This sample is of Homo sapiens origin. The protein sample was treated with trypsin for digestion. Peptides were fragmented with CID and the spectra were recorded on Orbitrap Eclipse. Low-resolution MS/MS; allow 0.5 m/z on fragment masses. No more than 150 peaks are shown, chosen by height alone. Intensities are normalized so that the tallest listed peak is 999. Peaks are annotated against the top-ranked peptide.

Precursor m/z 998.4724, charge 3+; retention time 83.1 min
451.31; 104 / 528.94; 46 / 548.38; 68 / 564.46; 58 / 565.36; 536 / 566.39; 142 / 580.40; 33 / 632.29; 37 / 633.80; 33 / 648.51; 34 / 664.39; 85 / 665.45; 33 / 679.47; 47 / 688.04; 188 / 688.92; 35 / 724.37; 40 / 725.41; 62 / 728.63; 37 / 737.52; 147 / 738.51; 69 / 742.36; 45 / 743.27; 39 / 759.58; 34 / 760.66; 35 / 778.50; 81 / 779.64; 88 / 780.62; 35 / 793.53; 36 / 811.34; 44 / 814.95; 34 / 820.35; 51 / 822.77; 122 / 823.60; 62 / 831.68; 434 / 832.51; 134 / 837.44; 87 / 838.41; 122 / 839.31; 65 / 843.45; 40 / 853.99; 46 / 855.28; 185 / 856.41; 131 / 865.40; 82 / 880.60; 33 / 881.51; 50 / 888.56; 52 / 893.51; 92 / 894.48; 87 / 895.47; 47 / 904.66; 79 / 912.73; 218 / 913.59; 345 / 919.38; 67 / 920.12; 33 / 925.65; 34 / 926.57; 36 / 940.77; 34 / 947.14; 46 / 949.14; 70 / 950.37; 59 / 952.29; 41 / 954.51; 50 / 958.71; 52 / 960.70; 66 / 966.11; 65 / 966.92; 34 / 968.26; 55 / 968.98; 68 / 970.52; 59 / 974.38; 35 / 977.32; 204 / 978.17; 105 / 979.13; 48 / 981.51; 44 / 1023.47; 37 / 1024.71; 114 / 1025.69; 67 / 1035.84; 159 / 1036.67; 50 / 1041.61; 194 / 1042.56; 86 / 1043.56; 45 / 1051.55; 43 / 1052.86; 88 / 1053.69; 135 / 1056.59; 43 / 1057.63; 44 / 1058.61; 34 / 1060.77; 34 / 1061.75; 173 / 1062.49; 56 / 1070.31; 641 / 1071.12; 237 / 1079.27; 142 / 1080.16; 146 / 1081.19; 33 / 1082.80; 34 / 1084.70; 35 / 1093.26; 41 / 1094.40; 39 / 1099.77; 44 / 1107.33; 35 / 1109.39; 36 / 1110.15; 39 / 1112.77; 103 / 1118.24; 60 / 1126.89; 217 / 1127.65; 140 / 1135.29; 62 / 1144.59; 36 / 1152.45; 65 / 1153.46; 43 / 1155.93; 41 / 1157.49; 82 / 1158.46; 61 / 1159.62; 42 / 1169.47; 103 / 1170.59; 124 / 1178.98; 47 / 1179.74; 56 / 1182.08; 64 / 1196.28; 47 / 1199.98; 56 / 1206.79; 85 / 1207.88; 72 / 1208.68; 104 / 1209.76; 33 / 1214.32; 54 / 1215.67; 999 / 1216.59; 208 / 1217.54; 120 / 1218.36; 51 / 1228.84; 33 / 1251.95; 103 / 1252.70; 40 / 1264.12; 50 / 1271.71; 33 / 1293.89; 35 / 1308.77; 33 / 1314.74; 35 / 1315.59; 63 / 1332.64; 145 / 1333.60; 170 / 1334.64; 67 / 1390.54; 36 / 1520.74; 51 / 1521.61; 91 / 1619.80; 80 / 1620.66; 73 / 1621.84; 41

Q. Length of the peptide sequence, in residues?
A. It has 24 residues.

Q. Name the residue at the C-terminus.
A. That is lysine (K).

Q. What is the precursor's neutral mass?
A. That works out to 2992.395 Da: (m/z − 1.00728) × 3.

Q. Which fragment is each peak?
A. y17(2+) (1070.31) | y2 (565.36) | y12(2+) (831.68) | b8 or y13(2+) (912.73) | y18(2+) (1126.89) | y15(2+) (977.32) | b9 or y16(2+) (1041.61) | y9(2+) (688.04) | b7 (855.28) | y10(2+) (737.52) | b12 (1332.64) | y2 13C (566.39) | b7 13C (856.41) | b7-17 (838.41) | y1 (451.31) | y20(2+) (1251.95) | b11 (1169.47) | y5 (893.51) | b7-18 (837.44) | y3 (664.39) | y4 (778.50) | b15 (1619.80) | b15 13C (1620.66) | b7-17 13C (839.31) | b14 (1520.74) | b6 (742.36) | y6 (1056.59) | y3 13C (665.45)

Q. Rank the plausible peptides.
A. {"YTNLSYIGEGAYGMVC(cam)SAYDNVNK(tmtpro)": "99%"}

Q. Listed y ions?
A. y1, y2, y3, y4, y5, y6, y9, y10, y12, y15, y17, y18 and y20.